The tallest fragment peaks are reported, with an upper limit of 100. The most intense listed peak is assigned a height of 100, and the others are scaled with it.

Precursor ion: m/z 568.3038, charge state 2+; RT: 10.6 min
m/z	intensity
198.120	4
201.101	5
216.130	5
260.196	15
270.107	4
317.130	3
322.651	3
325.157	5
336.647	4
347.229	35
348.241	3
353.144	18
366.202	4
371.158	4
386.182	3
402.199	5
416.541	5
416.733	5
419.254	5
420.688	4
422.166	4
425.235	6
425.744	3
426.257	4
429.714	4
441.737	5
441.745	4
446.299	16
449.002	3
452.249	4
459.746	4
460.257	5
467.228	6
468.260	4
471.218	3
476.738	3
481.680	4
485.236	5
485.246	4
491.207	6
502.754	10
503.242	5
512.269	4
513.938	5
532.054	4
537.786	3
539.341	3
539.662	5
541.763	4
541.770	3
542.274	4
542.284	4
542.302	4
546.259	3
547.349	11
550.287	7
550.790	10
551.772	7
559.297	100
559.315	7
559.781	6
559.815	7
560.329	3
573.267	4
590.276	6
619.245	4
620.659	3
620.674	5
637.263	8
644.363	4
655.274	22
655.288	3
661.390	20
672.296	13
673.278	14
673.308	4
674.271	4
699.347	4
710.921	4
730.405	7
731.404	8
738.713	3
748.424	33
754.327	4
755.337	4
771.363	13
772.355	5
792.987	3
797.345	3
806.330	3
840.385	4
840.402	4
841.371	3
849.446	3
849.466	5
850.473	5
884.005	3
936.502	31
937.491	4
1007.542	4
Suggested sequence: QASTSNTVSKL
Probability: 99%
Runners-up: none
Mods: none; Chemical formula: C46H82N14O19; Theoretical neutral mass: 1134.5881 Da; Matched intensity: 52%; Order not fixed by the main ion series: none
Peak assignments: y2 260.196; y3 347.229; y4 446.299; y5 547.349; y6 661.390; y7 748.424; y8 849.466; y8²⁺ 425.235; y9 936.502; y10 1007.542; b10²⁺ 502.754; y6-NH3 644.363; y7-H2O 730.405; y7-NH3 731.404; y7-NH3²⁺ 366.202; y9-H2O²⁺ 459.746; b3-NH3 270.107; b4-NH3 371.158; b7-H2O 672.296; b7-NH3 673.278; b8-H2O 771.363; b8-NH3 772.355; precursor-H2O²⁺ 559.297; precursor-NH3²⁺ 559.781; SNTV internal 402.199

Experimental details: The sample originates from Mus musculus. Recorded for this sample: material: muscle; extract: endogenous peptide extract. Proteolytic digestion was not part of the sample preparation. Mass spectrometer: timsTOF HT.